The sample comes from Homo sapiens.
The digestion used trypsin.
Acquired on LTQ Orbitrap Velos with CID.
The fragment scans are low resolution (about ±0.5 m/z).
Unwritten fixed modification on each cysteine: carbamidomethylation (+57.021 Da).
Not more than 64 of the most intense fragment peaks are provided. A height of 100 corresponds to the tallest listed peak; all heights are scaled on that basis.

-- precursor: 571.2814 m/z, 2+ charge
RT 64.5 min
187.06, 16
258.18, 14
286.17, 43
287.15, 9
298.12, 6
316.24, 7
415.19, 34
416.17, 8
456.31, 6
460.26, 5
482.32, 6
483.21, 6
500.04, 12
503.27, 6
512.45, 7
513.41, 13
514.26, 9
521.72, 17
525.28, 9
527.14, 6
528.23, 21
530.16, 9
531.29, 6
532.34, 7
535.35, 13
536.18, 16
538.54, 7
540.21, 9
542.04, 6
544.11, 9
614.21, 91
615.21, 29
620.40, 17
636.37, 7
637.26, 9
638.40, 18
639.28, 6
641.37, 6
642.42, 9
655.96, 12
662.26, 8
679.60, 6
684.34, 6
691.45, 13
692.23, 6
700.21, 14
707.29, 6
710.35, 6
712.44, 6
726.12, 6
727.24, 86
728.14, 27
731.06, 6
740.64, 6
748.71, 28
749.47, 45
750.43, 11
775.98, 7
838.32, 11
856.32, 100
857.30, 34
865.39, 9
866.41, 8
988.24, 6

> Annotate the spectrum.
a2 = 258.18, b2 = 286.17, b3 = 415.19, b3 13C = 416.17, y4-NH3 = 483.21, y4 = 500.04, y9++ = 521.72, b4 = 528.23, y5-NH3 = 540.21, y6 = 614.21, y6 13C = 615.21, b6 = 642.42, y7-NH3 = 710.35, y7 = 727.24, y7 13C = 728.14, y8-H2O = 838.32, y8 = 856.32, y8 13C = 857.30

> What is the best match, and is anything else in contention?
VWELGGCANK(+8.01)
Assignment confidence: confident
Not ruled out: none